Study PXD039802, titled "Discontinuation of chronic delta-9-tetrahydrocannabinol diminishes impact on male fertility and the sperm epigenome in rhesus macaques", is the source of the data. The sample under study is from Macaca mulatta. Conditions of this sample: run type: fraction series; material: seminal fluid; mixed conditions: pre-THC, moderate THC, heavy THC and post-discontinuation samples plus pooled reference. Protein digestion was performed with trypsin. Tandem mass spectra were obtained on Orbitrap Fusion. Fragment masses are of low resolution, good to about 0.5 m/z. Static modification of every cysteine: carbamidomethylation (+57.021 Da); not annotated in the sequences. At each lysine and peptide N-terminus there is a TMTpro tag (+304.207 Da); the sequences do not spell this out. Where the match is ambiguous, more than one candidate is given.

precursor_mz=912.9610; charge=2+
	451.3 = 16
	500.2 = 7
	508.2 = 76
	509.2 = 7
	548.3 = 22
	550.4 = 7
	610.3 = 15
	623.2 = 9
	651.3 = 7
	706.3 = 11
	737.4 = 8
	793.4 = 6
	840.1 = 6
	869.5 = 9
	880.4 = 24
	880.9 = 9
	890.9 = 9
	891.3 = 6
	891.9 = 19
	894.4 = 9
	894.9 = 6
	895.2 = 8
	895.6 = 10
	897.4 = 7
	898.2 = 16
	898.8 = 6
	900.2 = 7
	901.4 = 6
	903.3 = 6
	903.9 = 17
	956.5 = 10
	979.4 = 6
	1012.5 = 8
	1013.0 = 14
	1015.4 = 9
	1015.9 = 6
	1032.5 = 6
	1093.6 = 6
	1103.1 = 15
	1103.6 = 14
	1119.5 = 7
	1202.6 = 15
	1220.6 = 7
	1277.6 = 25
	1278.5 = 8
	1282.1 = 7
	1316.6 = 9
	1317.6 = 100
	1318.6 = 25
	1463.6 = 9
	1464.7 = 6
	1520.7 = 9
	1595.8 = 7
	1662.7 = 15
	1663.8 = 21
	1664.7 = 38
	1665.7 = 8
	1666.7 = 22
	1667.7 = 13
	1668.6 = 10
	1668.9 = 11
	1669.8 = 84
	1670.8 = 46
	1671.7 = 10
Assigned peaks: 508.2 y4 | 623.2 y5 | 869.5 y7 | 1032.5 y8 | 1119.5 y9 | 1220.6 y10 | 1277.6 y11 | 1463.6 y13 | 548.3 b3 | 706.3 b5 | 793.4 b6 | 956.5 b7 | 1103.6 b8 | 1202.6 b9 | 1317.6 b10 | 1464.7 b11 | 903.9 prec-H2O++ | 509.2 y4 13C | 1278.5 y11 13C | 1318.6 b10 13C
Proposed peptide: GGEGTSYFVDFSVR
Confidence: almost certain, 99%
Next best: none
Modifications: only the fixed ones
Monoisotopic mass: 1823.9015 Da
Precursor error: +3.3 ppm
Matched intensity: 40%
Bond coverage: 10 of 13
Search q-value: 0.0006
From protein: Histidine-rich glycoprotein (HRG, F6ZZL9)
Taxon: Macaca mulatta
Neutral mass: 1823.907 Da
Residues the ladder does not order: G2-E3, S12-R14